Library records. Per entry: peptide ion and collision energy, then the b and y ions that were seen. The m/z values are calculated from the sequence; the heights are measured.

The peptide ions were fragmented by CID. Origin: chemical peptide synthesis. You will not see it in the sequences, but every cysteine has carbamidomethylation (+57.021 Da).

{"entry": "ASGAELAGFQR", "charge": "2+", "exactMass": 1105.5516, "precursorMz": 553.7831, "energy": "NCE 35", "mz_values": [175.1190, 216.0979, 287.1350, 303.1775, 346.1979, 410.7192, 416.1776, 446.2378, 450.2459, 474.7485, 507.2674, 518.2645, 529.2617, 578.3045, 600.2988, 657.3203, 691.3886, 804.3887, 820.4312, 891.4683, 932.4472, 948.4897], "intensity_values": [7, 4, 8, 11, 2, 2, 14, 11, 17, 14, 100, 12, 33, 70, 40, 10, 38, 7, 26, 3, 9, 6], "ann": ["y1", "b3", "b4", "y2", "y6²⁺", "y7²⁺", "b5", "y8²⁺", "y3", "y9²⁺", "y4", "y10²⁺", "b6", "y5", "b7", "b8", "y6", "b9", "y7", "y8", "b10", "y9"]}

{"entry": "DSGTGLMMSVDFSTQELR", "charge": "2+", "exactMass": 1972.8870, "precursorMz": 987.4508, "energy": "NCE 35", "mz_values": [417.2456, 531.2409, 545.3042, 646.3519, 662.2814, 733.3839, 778.8760, 793.3219, 807.3867, 857.9106, 880.4523, 886.4213, 929.9373, 979.4223, 995.4792, 1094.5476, 1181.5797, 1241.5177, 1312.6201, 1328.5497, 1429.5974, 1443.6606, 1556.7448, 1557.6560, 1613.7662, 1686.6986, 1771.8353, 1799.7826], "intensity_values": [5, 7, 11, 9, 18, 27, 7, 16, 5, 9, 61, 20, 9, 9, 100, 64, 73, 14, 68, 7, 5, 48, 5, 2, 7, 5, 2, 7], "ann": ["y3", "b6", "y4", "y5", "b7", "y6", "y13²⁺", "b8", "y14²⁺", "y15²⁺", "y7", "y16²⁺", "y17²⁺", "b10", "y8", "y9", "y10", "b12", "y11", "b13", "b14", "y12", "y13", "b15", "y14", "b16", "y16", "b17"]}

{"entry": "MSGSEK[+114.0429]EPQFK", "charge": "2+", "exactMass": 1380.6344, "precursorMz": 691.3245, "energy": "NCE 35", "mz_values": [219.0798, 276.1013, 294.1812, 324.6712, 363.1333, 422.2398, 445.7402, 492.1759, 510.2614, 519.2925, 544.7375, 553.7775, 582.2882, 618.2717, 625.8042, 648.3351, 734.3138, 863.3564, 890.4730, 960.4091, 1019.5156, 1088.4677, 1106.5476, 1163.5691, 1235.5361, 1250.6012], "intensity_values": [2, 3, 10, 1, 3, 2, 4, 4, 2, 100, 1, 10, 52, 2, 26, 33, 20, 51, 28, 2, 12, 8, 5, 6, 10, 3], "ann": ["b2", "b3", "y2", "y5²⁺", "b4", "y3", "y6²⁺", "b5", "y7²⁺", "y4", "b9²⁺", "y8²⁺", "y9²⁺", "b10²⁺", "y10²⁺", "y5", "b6", "b7", "y6", "b8", "y7", "b9", "y8", "y9", "b10", "y10"]}

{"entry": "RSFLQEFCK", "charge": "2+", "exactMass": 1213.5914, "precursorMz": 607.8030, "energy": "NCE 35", "mz_values": [244.1404, 307.1435, 316.6794, 381.2007, 391.2088, 454.2119, 454.7349, 486.2364, 504.2929, 529.7524, 534.7502, 583.2545, 632.3515, 711.3130, 761.3940, 824.3971, 908.4625, 971.4655, 1058.4976, 1068.4932], "intensity_values": [3, 30, 3, 7, 6, 47, 10, 2, 23, 3, 5, 20, 40, 8, 100, 6, 87, 5, 10, 51], "ann": ["b2", "y2", "b5²⁺", "b6²⁺", "b3", "y3", "b7²⁺", "y7²⁺", "b4", "y8²⁺", "b8²⁺", "y4", "b5", "y5", "b6", "y6", "b7", "y7", "y8", "b8"]}

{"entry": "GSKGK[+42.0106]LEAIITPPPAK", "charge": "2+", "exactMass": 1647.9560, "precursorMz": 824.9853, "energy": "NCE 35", "mz_values": [273.1557, 315.2027, 330.1772, 412.2554, 454.2842, 500.2827, 509.3082, 520.3110, 570.8348, 575.3475, 610.3559, 613.3668, 619.3611, 660.4003, 667.8876, 688.9110, 716.4139, 723.4399, 742.4094, 751.9325, 752.9585, 796.4745, 813.4465, 836.5240, 907.5612, 926.5306, 1036.6038, 1039.6146, 1140.6624, 1149.6877, 1237.7151, 1319.7933, 1334.7678, 1376.8148, 1502.8577], "intensity_values": [1, 10, 2, 20, 4, 12, 100, 3, 2, 1, 40, 24, 6, 15, 5, 2, 4, 31, 20, 14, 18, 27, 16, 14, 28, 23, 42, 42, 91, 42, 9, 15, 6, 24, 6], "ann": ["b3", "y3", "b4", "y4", "y9²⁺", "b5", "y5", "b10²⁺", "b11²⁺", "y11²⁺", "y6", "b6", "b12²⁺", "y12²⁺", "b13²⁺", "y13²⁺", "b14²⁺", "y7", "b7", "b15²⁺", "y14²⁺", "y15²⁺", "b8", "y8", "y9", "b9", "y10", "b10", "b11", "y11", "b12", "y12", "b13", "y13", "b15"]}

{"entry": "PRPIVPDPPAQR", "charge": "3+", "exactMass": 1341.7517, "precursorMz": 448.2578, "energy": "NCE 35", "mz_values": [282.1868, 284.6637, 330.7132, 388.2267, 390.7036, 436.7531, 440.2378, 464.2980, 471.2674, 563.3664, 568.3202, 683.3471, 775.4461, 780.3999], "intensity_values": [7, 48, 4, 32, 100, 11, 1, 4, 9, 56, 25, 2, 15, 6], "ann": ["b5²⁺", "y5²⁺", "b6²⁺", "b7²⁺", "y7²⁺", "b8²⁺", "y8²⁺", "b4", "y4", "b5", "y5", "y6", "b7", "y7"]}

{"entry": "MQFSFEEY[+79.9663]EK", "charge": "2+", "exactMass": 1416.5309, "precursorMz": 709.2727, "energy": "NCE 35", "mz_values": [260.1064, 276.1554, 389.1388, 407.1747, 462.6730, 494.2068, 506.1890, 519.1851, 579.7232, 641.2752, 643.7525, 648.2277, 770.3178, 777.2703, 899.3604, 924.3387, 1011.3707, 1142.3900, 1158.4391, 1271.4326, 1286.4977], "intensity_values": [24, 4, 2, 17, 2, 8, 3, 13, 11, 5, 16, 15, 5, 8, 6, 23, 49, 3, 100, 9, 1], "ann": ["b2", "y2", "y5²⁺", "b3", "y6²⁺", "b4", "y7²⁺", "y3", "y8²⁺", "b5", "y9²⁺", "y4", "b6", "y5", "b7", "y6", "y7", "b8", "y8", "b9", "y9"]}

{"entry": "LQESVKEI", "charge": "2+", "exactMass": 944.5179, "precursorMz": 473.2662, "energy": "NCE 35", "mz_values": [242.1499, 261.1445, 343.1976, 371.1925, 389.2395, 407.7189, 416.7242, 458.2245, 488.3079, 557.2930, 575.3399, 685.3879, 704.3825, 814.4305, 832.4411], "intensity_values": [44, 4, 2, 15, 14, 18, 10, 7, 5, 10, 23, 7, 100, 20, 4], "ann": ["b2", "y2", "b6²⁺", "b3", "y3", "b7²⁺", "y7²⁺", "b4", "y4", "b5", "y5", "b6", "y6", "b7", "y7"]}

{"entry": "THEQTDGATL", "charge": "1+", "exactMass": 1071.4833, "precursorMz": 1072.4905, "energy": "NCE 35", "mz_values": [368.1565, 496.2150, 597.2627, 705.3414, 712.2897, 769.3111, 834.3840, 840.3483, 941.3959, 971.4429], "intensity_values": [5, 14, 10, 6, 44, 9, 9, 100, 75, 4], "ann": ["b3", "b4", "b5", "y7", "b6", "b7", "y8", "b8", "b9", "y9"]}

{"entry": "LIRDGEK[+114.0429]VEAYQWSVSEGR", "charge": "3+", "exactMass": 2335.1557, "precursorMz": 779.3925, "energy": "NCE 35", "mz_values": [232.1404, 274.1454, 317.6614, 342.6874, 361.1830, 383.2765, 410.7010, 448.2150, 463.7563, 474.7303, 498.3035, 513.2905, 547.2834, 555.3250, 556.2620, 577.8118, 591.7805, 613.3304, 634.3155, 656.3018, 684.3675, 694.8621, 705.8361, 758.8914, 820.3948, 826.9050, 851.9310, 891.4263, 895.4470, 919.9370, 926.5054, 944.9813, 948.4534, 977.4505, 988.4973, 1025.5739, 1053.0186, 1055.5011, 1081.5293, 1111.5167, 1112.0431, 1154.6165, 1182.5538, 1225.6536, 1311.5964, 1388.7168, 1410.6648, 1516.7754], "intensity_values": [6, 1, 1, 3, 6, 8, 2, 32, 4, 4, 7, 13, 26, 6, 6, 17, 3, 28, 75, 8, 22, 24, 13, 73, 100, 5, 31, 2, 14, 4, 12, 12, 39, 3, 14, 14, 15, 4, 5, 27, 12, 8, 18, 8, 11, 5, 2, 2], "ann": ["y2", "y5²⁺", "y6²⁺", "b6²⁺", "y3", "b3", "y7²⁺", "y4", "b7²⁺", "y8²⁺", "b4", "b8²⁺", "y5", "b5", "y9²⁺", "b9²⁺", "y10²⁺", "b10²⁺", "y6", "y11²⁺", "b6", "b11²⁺", "y12²⁺", "b12²⁺", "y7", "y13²⁺", "b13²⁺", "y14²⁺", "b14²⁺", "y15²⁺", "b7", "b15²⁺", "y8", "y16²⁺", "b16²⁺", "b8", "b17²⁺", "y17²⁺", "b18²⁺", "y9", "y18²⁺", "b9", "y10", "b10", "y11", "b11", "y12", "b12"]}

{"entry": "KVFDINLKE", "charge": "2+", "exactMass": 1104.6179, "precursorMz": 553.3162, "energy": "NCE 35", "mz_values": [228.1707, 276.1554, 375.2391, 389.2395, 415.7422, 439.7346, 479.7896, 489.2687, 490.2660, 503.2824, 603.3501, 616.3665, 717.3930, 731.3934, 830.4771, 878.4618, 958.5720, 977.5302], "intensity_values": [12, 22, 8, 8, 1, 1, 7, 16, 45, 22, 30, 51, 18, 21, 100, 97, 22, 66], "ann": ["b2", "y2", "b3", "y3", "b7²⁺", "y7²⁺", "b8²⁺", "y8²⁺", "b4", "y4", "b5", "y5", "b6", "y6", "b7", "y7", "b8", "y8"]}

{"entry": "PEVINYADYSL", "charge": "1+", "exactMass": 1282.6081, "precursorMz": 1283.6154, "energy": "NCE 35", "mz_values": [439.2551, 553.2980, 568.2613, 716.3614, 731.3246, 787.3985, 845.3676, 902.4254, 958.4517, 1057.5200, 1065.4888, 1152.5208], "intensity_values": [10, 13, 2, 32, 3, 24, 12, 81, 6, 2, 100, 59], "ann": ["b4", "b5", "y5", "b6", "y6", "b7", "y7", "b8", "y8", "y9", "b9", "b10"]}

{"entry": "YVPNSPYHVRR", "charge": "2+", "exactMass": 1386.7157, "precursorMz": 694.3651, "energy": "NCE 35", "mz_values": [263.1390, 414.2354, 457.7514, 563.2993, 567.3474, 612.8334, 827.4635, 914.4955, 1057.5101, 1125.5912, 1213.6113], "intensity_values": [2, 3, 4, 100, 2, 5, 4, 1, 2, 6, 13], "ann": ["b2", "y6²⁺", "y7²⁺", "y9²⁺", "y4", "y10²⁺", "y6", "y7", "b9", "y9", "b10"]}

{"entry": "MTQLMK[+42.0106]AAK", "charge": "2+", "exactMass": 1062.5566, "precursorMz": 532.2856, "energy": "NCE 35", "mz_values": [218.1499, 230.1499, 233.0954, 289.1870, 295.6702, 361.1540, 416.2415, 459.2926, 466.7653, 474.2381, 590.3331, 605.2786, 703.4171, 775.3841, 831.4757, 846.4212, 917.4583, 932.5234], "intensity_values": [9, 2, 23, 19, 1, 18, 43, 40, 34, 30, 68, 15, 79, 17, 100, 14, 34, 25], "ann": ["y2", "y4²⁺", "b2", "y3", "y5²⁺", "b3", "y7²⁺", "y4", "y8²⁺", "b4", "y5", "b5", "y6", "b6", "y7", "b7", "b8", "y8"]}